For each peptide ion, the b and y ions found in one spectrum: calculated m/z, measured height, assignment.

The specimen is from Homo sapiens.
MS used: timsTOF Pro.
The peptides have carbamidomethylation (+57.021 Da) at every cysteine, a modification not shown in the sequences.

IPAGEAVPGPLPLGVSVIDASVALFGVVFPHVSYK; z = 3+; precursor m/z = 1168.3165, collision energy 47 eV
310.1761 172 y2
397.2082 190 y3
468.2453 122 b5
539.2824 163 b6
638.3508 999 b7
640.3453 128 y11++
696.8873 139 y12++
730.3882 136 y6
732.4059 95 y13++
877.4567 139 y7
976.5251 97 y8
1002.5619 114 b11
1132.6150 77 y10
1269.7201 95 b14
1279.6833 89 y11
1463.8046 83 y13

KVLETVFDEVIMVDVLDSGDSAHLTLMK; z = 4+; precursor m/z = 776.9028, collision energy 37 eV
278.1533 447 y2
391.2374 462 y3
466.7580 753 b8++
470.2973 291 b4
492.2850 447 y4
531.2793 718 b9++
536.7764 241 y10++
571.3450 266 b5
580.2924 587 y11++
580.8135 442 b10++
605.3691 402 y5
637.3555 397 b11++
637.8059 447 y12++
670.4134 397 b6
694.3480 598 y13++
742.4280 447 y6
743.8821 477 y14++
801.3956 909 y15++
813.4651 296 y7
817.4818 311 b7
850.9298 437 y16++
900.4971 572 y8
916.4501 467 y17++
932.5088 497 b8
972.9921 331 y18++
973.5132 281 b17++
1015.5241 397 y9
1061.5514 999 b9
1072.5455 261 y10
1159.5776 271 y11
1160.6198 331 b10
1273.7039 206 b11
1274.6045 301 y12
1387.6886 226 y13
1404.7443 171 b12

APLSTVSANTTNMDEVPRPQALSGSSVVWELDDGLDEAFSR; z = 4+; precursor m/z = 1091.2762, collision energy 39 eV
409.2194 663 y3
470.2609 737 b5
569.3293 549 b6
609.2991 598 y5
656.3614 679 b7
724.3260 352 y6
776.8494 999 y13++
837.4101 246 y7
841.4414 311 b9
1009.4585 606 y9
1043.5367 524 b11
1091.5186 770 y20++
1124.4855 876 y10
1237.5696 246 y11
1306.6346 74 b26++
1405.7031 319 b28++

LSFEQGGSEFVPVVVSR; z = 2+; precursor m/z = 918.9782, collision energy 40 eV
361.2194 999 y3
460.2878 754 y4
605.2930 227 b5
656.4090 799 y6
662.3144 454 b6
902.5458 654 y8
1175.6418 254 y11
1181.5474 191 b11
1360.7219 200 y13
1476.7369 91 b14

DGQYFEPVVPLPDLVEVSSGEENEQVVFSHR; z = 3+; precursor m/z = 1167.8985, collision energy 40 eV
301.1143 702 b3
464.1776 710 b4
611.2460 685 b5
740.2886 743 b6
802.8686 974 y14++
872.4737 512 y7
1035.4781 520 b9
1381.7034 611 y25++
1446.2247 999 y26++
1519.7589 413 y27++